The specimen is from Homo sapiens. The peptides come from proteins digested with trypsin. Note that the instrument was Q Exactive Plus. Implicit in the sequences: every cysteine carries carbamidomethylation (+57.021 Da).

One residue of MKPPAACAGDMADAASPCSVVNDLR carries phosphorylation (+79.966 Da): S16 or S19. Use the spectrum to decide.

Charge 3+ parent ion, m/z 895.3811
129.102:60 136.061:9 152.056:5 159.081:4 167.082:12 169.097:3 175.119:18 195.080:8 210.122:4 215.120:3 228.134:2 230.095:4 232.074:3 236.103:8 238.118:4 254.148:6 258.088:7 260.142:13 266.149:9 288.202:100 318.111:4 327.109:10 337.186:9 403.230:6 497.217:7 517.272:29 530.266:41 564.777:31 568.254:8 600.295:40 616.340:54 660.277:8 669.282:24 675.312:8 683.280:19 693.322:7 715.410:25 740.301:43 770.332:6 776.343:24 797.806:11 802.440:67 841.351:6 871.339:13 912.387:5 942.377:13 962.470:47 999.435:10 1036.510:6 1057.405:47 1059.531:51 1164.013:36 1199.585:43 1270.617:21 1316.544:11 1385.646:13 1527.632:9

MKPPAACAGDMADAAS[+79.9663]PCSVVNDLR, modified at S16. S16 fits y7 at 802.440, y8 at 962.470 and y9 at 1059.531; the alternative, S19, fails to.

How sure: 99%
Assignments:
y1: 175.119
y2: 288.202
y3: 403.230
y4: 517.272
y5: 616.340
y6: 715.410
y7: 802.440
y8: 962.470
y9: 1059.531
y9^2: 530.266
b2: 260.142
b10: 999.435
b13: 1316.544
y10-H3PO4^2: 564.777
y11-H3PO4: 1199.585
y11-H3PO4^2: 600.295
y12-H3PO4: 1270.617
y13-H3PO4: 1385.646
y13-H3PO4^2: 693.322
y23-H3PO4^2: 1164.013
b16-H3PO4: 1527.632
PA internal: 169.097
PC-CO internal: 230.095
AC internal: 232.074
PC internal: 258.088
PPA internal: 266.149
DMA internal: 318.111
PPAA internal: 337.186
PPAAC internal: 497.217
PPAACA internal: 568.254